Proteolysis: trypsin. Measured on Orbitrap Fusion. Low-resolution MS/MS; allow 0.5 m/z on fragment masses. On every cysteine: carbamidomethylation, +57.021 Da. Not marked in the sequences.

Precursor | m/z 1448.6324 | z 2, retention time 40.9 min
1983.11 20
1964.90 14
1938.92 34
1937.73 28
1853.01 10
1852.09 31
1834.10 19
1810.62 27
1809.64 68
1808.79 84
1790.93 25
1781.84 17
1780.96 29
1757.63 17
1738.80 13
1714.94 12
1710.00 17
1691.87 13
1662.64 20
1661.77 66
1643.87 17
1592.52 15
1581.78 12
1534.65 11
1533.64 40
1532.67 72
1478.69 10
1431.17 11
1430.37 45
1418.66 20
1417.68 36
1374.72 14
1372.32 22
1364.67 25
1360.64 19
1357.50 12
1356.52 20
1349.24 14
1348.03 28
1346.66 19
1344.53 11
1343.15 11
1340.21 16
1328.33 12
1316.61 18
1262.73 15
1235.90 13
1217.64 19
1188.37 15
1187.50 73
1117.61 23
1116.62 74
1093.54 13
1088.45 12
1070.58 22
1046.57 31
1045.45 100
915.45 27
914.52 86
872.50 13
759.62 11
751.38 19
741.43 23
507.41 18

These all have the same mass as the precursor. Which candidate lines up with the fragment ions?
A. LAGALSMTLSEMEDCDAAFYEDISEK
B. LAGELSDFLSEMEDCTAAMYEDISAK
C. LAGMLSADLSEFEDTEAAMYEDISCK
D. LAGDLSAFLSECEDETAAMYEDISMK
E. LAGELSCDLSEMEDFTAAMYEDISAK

C, sequence LAGMLSADLSEFEDTEAAMYEDISCK. b and y ions matched in the spectrum: 4 for A, 2 for B, 24 for C, 4 for D and 5 for E.

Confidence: 99%
Interpreted peaks: 507.41 y4; 741.43 b8-H2O; 751.38 y6; 759.62 b8; 872.50 b9; 914.52 y7; 915.45 y7 isotope; 1045.45 y8; 1046.57 y8 isotope; 1070.58 b11-H2O; 1088.45 b11; 1116.62 y9; 1117.61 y9 isotope; 1187.50 y10; 1188.37 y10 isotope; 1217.64 b12-H2O; 1235.90 b12; 1262.73 y22²⁺; 1316.61 y11; 1328.33 y23²⁺; 1346.66 b13-H2O; 1364.67 b13; 1417.68 y12; 1418.66 y12 isotope; 1532.67 y13; 1533.64 y13 isotope; 1661.77 y14; 1662.64 y14 isotope; 1691.87 b16-H2O; 1710.00 b16; 1780.96 b17; 1781.84 b17 isotope; 1808.79 y15; 1809.64 y15 isotope; 1852.09 b18; 1853.01 b18 isotope; 1937.73 y16; 1938.92 y16 isotope; 1964.90 b19-H2O; 1983.11 b19